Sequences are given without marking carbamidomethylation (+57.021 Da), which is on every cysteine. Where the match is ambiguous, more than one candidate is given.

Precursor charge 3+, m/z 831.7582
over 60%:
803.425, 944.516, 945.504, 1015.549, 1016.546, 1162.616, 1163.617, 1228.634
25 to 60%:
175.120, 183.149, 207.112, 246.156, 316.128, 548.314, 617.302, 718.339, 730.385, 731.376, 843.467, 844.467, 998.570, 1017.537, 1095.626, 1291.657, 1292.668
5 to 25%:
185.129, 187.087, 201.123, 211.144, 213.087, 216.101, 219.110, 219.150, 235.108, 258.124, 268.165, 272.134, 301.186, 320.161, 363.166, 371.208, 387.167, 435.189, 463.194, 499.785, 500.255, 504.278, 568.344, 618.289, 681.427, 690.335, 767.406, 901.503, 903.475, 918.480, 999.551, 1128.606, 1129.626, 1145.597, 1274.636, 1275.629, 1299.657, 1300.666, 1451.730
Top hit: FATETEIVDTFGSPPGYLGPIGPK
Match confidence: fairly confident, 90%
Also possible: nothing close
PTMs: none | Mass error: +2.1 ppm | Cleavages seen: 8 of 23 | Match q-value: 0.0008 | Protein: Proline--tRNA ligase (proS, Q1LIQ4) | Protein positions: 320-343 | Organism: Cupriavidus metallidurans | Neutral mass: 2492.253 Da | Stretches of unproven order: F1-A2, E4-S13, G16-Y17, G19-I21, G22-K24
Explained peaks: 219.110: b2; 301.186: y3; 320.161: b3; 499.785: y10^2; 548.314: y11^2; 568.344: y6; 681.427: y7; 901.503: y9; 998.570: y10; 1095.626: y11
Probably mixed in: LAWEFATILNQEAR [z=2] - 175.120: y1; 185.129: b2; 246.156: y2; 371.208: b3; 617.302: y5; 730.385: y6; 843.467: y7; 944.516: y8; 1015.549: y9; 1162.616: y10; 1291.657: y11

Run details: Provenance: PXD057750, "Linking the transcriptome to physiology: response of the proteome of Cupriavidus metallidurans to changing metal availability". Species of origin: Cupriavidus metallidurans CH34. Sample details: medium: Tris-buffered mineral salt medium with sodium gluconate. Digestion of the proteins employed trypsin. The spectra come from Orbitrap Exploris 480, and fragmentation was by HCD.